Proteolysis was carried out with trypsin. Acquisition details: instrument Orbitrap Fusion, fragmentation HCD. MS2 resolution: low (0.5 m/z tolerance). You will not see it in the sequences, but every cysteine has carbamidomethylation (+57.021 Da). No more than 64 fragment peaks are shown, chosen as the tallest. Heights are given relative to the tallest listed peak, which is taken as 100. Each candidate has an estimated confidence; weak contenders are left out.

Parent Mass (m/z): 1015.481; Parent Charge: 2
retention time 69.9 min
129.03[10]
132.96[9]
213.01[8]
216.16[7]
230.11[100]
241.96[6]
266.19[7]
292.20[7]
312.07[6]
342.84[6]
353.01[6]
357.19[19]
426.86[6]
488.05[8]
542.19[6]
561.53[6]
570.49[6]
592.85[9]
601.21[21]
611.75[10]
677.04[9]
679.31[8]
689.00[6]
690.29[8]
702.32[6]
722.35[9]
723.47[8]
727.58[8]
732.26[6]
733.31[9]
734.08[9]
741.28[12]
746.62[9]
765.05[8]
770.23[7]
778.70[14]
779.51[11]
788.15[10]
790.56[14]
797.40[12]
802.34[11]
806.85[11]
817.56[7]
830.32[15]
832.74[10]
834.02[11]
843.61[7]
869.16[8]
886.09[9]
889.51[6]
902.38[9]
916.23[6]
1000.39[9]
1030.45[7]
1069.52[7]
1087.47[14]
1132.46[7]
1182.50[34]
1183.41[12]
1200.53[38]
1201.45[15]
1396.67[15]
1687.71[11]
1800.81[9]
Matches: {"IMDYPTHAASLPVCMIPN": 0.99}
Intensity explained: 42%; Backbone bonds with an ion: 8 of 17; Measured neutral mass: 2028.947 Da; Residues the ladder does not order: I1-A9, C14-M15
Peak labels:
132.96 → y1
230.11 → y2
733.31 → y6
830.32 → y7
1030.45 → y9
1000.39 → b9
1087.47 → b10
1200.53 → b11
1396.67 → b13
1687.71 → b15
1800.81 → b16
213.01 → y2-NH3
1069.52 → b10-H2O
1182.50 → b11-H2O
1183.41 → b11-H2O M+1
1201.45 → b11 M+1